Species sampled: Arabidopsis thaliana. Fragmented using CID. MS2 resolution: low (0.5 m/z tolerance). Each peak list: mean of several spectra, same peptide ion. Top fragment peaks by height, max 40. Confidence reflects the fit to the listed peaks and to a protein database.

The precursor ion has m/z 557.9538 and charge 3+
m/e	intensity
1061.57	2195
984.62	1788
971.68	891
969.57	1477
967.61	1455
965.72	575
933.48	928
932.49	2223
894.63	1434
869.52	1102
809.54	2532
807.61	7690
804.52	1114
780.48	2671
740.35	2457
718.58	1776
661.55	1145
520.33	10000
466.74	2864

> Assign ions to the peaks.
y3 +EC[Carbamidomethyl]K[iTRAQ8plex] (740.35) | y4 +E (869.52) | y5 +D (984.62) | b2 +[iTRAQ8plex]-TN (520.33) | b6 (932.49) | b6++ (466.74) | b7 +E (1061.57) | b6 isotope (933.48)

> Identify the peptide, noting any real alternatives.
[iTRAQ8plex]-TNPADEEC[Carbamidomethyl]K[iTRAQ8plex] (prob. 99%)

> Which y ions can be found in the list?
y3, y4 and y5.